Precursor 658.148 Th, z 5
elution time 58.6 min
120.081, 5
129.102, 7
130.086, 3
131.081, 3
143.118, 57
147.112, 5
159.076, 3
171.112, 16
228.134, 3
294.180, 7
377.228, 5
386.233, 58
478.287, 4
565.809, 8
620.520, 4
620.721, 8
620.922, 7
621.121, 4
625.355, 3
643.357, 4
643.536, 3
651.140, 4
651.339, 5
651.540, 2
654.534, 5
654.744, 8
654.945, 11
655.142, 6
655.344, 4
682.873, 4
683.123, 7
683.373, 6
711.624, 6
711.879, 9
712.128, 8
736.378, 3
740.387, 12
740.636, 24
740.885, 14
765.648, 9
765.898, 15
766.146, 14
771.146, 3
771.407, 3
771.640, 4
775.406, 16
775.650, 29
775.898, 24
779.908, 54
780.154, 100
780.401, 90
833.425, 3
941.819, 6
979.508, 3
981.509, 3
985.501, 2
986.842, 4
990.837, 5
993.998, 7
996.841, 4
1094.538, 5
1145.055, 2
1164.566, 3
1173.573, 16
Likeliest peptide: GLGTDDNTLIRVMVSRAEIDMLDIRAHFK, high, 90%
Modifications: none | Elemental formula: C141H236N42O44S2 | Matched intensity: 33% | Cleavages seen: 8 of 28 | Organism: Homo sapiens
Explained peaks: 386.233 (y6++), 143.118 (a2), 779.908 (y13++), 171.112 (b2), 654.945 (p-NH3^5 isotope), 654.744 (p-NH3^5), 565.809 (y9++), 294.180 (y2), 129.102 (y1-H2O), 655.142 (p-NH3^5 2nd isotope), 147.112 (y1), 120.081 (imm. F), 655.344 (p-NH3^5 3rd isotope), 478.287 (int(IRAH)), 986.842 (y25+++), 228.134 (b3), 130.086 (y1-NH3)

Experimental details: Sample source (organism): Homo sapiens. Proteolytic enzyme: trypsin. Fragmentation technique: HCD.